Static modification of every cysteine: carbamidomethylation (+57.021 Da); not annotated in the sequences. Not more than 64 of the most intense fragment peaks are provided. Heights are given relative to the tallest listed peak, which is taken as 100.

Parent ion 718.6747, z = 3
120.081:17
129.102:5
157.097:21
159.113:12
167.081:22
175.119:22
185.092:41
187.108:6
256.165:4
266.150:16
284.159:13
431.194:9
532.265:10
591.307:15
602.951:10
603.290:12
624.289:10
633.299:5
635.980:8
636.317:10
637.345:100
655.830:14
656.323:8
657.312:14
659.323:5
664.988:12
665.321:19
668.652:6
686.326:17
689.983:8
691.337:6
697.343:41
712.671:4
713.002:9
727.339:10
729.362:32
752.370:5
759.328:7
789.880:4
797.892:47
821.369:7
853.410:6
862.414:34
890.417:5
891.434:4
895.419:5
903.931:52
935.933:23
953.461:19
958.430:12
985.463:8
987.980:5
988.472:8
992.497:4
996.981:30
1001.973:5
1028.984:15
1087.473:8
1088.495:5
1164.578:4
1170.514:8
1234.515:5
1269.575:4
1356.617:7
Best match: PSVM[+15.9949]EHFETATRDPAFFR (prob. 99%)
Formula: C96H140N26O29S; Calculated mass: 2153.0000 Da; Precursor error: +1.0 ppm; Bond coverage: 11 of 17; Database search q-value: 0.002; Measured neutral mass: 2153.002 Da; Termini: one end was not made by the enzyme; Stretches of unproven order: T9-R12, P14-F17
Assignments: [(120.081, "imm. F"), (157.097, "a(2)"), (159.113, "int SV-CO"), (167.081, "b(2)-H2O"), (175.119, "y(1)"), (185.092, "b(2)"), (187.108, "int SV"), (256.165, "a(3)"), (266.150, "b(3)-H2O"), (284.159, "b(3)"), (431.194, "b(4)"), (532.265, "y(9)-NH3^2"), (591.307, "y(10)^2"), (624.289, "y(15)^3"), (633.299, "b(6)-CH4SO"), (637.345, "y(5)"), (655.830, "y(11)^2"), (657.312, "y(16)^3"), (686.326, "y(17)^3"), (697.343, "prec-CH4SO^3"), (712.671, "prec-H2O^3"), (713.002, "prec-NH3^3"), (729.362, "y(12)^2"), (752.370, "y(6)"), (797.892, "y(13)^2"), (853.410, "y(14)-H2O^2"), (862.414, "y(14)^2"), (903.931, "y(15)-CH4SO^2"), (935.933, "y(15)^2"), (953.461, "y(16)-CH4SO^2"), (985.463, "y(16)^2"), (992.497, "y(8)-NH3"), (996.981, "y(17)-CH4SO^2"), (1028.984, "y(17)^2"), (1164.578, "y(10)-NH3")]

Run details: Proteolysis: trypsin. Spectra from Q Exactive HF.